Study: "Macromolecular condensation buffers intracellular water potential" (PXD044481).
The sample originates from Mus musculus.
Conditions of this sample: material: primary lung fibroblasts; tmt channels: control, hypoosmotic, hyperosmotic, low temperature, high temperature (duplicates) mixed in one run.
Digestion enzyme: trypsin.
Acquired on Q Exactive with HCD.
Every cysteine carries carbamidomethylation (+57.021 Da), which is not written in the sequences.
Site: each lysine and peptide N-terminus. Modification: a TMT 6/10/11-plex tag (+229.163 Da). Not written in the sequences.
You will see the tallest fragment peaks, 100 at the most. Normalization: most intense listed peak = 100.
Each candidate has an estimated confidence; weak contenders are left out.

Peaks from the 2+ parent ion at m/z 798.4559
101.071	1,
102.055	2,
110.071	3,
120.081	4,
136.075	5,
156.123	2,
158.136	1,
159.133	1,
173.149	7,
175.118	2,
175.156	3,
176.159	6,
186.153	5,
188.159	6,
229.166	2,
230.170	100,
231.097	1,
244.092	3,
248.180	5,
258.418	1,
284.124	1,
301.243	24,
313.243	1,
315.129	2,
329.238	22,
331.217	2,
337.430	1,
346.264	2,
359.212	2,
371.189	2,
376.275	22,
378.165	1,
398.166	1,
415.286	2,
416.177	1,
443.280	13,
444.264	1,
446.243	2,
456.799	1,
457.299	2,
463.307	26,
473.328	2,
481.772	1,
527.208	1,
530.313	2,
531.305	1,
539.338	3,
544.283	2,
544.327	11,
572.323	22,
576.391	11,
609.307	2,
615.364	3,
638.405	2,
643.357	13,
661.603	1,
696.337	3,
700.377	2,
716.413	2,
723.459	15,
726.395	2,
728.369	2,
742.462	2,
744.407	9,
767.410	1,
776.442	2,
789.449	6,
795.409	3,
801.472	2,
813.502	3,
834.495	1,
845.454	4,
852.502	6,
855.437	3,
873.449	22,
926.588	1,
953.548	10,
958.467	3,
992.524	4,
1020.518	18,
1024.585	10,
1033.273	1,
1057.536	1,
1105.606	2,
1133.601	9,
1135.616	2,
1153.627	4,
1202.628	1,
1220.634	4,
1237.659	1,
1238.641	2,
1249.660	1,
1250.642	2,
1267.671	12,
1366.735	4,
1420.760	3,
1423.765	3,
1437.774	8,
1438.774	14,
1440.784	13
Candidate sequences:
* VNEATEFLSK	99%
Modified residues: only the fixed ones; Chemical formula: C66[13C]8H120N14[15N]2O22; Monoisotopic mass: 1594.8972 Da; Share of listed intensity explained: 73%; Backbone bonds with an ion: 9 of 9; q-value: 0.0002; Protein match: Protein mono-ADP-ribosyltransferase PARP4 (Parp4, E9PYK3); Species: Mus musculus; Neutral mass: 1594.897 Da; Order not shown by the fragments: none
Peaks accounted for:
102.055  E immonium
120.081  F immonium
230.170  cleaved tag
231.097  int(TE)
244.092  int(NE)
301.243  a1
315.129  int(NEA)
329.238  b1
376.275  y1
378.165  int(TEF)
415.286  a2
416.177  int(NEAT)
443.280  b2
463.307  y2
544.327  a3
572.323  b3
576.391  y3
615.364  a4
643.357  b4
716.413  a5
723.459  y4
726.395  b5-H2O
744.407  b5
789.449  precursor-H2O²⁺
834.495  y5-H2O
845.454  a6
852.502  y5
855.437  b6-H2O
873.449  b6
953.548  y6
992.524  a7
1020.518  b7
1024.585  y7
1105.606  a8
1133.601  b8
1135.616  y8-H2O
1153.627  y8
1202.628  b9-H2O
1220.634  b9
1249.660  y9-H2O
1250.642  y9-NH3
1267.671  y9